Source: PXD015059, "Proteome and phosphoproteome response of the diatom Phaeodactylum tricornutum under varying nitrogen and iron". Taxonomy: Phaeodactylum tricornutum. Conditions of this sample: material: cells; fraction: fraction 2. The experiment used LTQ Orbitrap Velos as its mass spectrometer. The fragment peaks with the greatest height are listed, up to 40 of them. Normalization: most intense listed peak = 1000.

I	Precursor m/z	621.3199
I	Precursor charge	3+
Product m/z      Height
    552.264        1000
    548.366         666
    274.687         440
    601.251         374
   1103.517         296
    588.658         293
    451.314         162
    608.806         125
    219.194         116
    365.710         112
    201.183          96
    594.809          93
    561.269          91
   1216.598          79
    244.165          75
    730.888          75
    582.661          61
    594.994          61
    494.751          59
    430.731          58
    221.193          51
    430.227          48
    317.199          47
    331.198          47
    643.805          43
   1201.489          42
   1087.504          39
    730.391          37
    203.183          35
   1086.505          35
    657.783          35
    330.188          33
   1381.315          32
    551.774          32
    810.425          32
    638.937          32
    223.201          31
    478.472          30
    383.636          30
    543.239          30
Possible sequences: {"(itraq8)-RAES(ph)EEDIPK(itraq8)": "high, 99%"}
Modified residues: an iTRAQ 8-plex tag on the N-terminus, phosphorylation on S4 and an iTRAQ 8-plex tag on K10; Elemental formula: C62[13C]14H129N20[15N]2O29P; Monoisotopic mass: 1860.9444 Da; Precursor mass error: -3.5 ppm; Explained intensity: 74%; Order not fixed by the main ion series: R1-E3, S4-D7
Assigned peaks: 552.264 is b7-98^2+; 548.366 is y2; 274.687 is y2^2+; 601.251 is b7^2+; 1103.517 is b7-98; 588.658 is p-98^3+; 451.314 is y1; 608.806 is b8-98^2+; 365.710 is b4-98^2+; 1216.598 is b8-98; 494.751 is b6-98^2+; 430.227 is b5-98^2+; 331.198 is b3^2+; 1201.489 is b7